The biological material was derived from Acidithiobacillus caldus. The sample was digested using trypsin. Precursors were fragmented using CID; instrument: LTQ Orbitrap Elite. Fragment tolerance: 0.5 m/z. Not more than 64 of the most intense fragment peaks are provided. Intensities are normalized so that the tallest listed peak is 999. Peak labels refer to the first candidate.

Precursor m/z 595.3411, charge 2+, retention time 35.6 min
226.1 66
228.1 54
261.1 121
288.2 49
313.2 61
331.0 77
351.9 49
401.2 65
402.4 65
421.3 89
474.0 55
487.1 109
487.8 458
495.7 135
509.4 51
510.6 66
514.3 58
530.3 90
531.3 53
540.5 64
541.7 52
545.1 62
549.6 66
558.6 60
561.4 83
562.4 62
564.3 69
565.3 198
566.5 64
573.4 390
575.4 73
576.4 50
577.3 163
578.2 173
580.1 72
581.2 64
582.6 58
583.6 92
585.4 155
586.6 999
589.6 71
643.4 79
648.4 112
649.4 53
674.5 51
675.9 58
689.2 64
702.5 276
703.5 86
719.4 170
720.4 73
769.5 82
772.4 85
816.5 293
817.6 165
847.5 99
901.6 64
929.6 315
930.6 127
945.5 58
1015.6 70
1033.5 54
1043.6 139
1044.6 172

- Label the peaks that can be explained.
  y(2) +NK = 261.1, y(7) = 769.5, y(9) +TY = 1033.5, b(3) +RTY = 421.3, b(6) +PAI = 702.5, b(7) +N = 816.5, b(8) +I = 929.6, b(9) +N = 1043.6, a(5) = 561.4, a(6) = 674.5, a(8) = 901.6, prec-H2O++ = 586.6, b(6) 13C = 703.5, b(7) 13C = 817.6, b(8) 13C = 930.6

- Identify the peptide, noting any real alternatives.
  RTYPAININK
How sure: 99%

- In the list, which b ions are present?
  b3, b6, b7, b8 and b9.